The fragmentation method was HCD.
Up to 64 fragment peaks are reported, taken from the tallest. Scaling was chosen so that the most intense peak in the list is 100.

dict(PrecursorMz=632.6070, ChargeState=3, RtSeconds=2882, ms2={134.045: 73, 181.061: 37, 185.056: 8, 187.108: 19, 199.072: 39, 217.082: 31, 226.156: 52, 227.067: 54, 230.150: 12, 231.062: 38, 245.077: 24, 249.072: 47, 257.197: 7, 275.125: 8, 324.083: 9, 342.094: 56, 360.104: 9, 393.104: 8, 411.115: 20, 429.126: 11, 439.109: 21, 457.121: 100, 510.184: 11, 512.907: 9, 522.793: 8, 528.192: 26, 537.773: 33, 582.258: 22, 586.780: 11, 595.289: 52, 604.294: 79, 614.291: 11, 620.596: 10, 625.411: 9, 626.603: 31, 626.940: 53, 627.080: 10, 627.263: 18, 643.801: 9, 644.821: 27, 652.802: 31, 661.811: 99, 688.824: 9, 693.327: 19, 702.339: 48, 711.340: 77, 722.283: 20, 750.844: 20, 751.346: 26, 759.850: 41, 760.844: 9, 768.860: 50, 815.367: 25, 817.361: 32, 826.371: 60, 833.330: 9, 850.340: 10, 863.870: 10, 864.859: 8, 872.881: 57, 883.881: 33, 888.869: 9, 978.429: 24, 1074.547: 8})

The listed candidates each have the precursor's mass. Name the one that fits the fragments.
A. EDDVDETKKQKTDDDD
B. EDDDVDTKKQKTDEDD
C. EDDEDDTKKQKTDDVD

The answer is B. Matches among the b and y ions: 8 for A, 15 for B and 6 for C.

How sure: very high
Assignments:
134.045,y1
217.082,a2
227.067,b2-H2O
230.150,internal TK
231.062,y2-H2O
245.077,b2
249.072,y2
257.197,internal KK
342.094,b3-H2O
360.104,b3
457.121,b4-H2O
512.907,y13³⁺
595.289,y10-H2O²⁺
604.294,y10²⁺
626.603,p-H2O³⁺
626.940,p-H2O³⁺ isotope
652.802,y11-H2O²⁺
661.811,y11²⁺
693.327,b12-H2O²⁺
702.339,b12²⁺
711.340,y12²⁺
722.283,y6
750.844,b13-H2O²⁺
751.346,b13-NH3²⁺
759.850,b13²⁺
768.860,y13²⁺
815.367,b14-H2O²⁺
817.361,y14-H2O²⁺
826.371,y14²⁺
850.340,y7
872.881,b15-H2O²⁺
883.881,y15²⁺
978.429,y8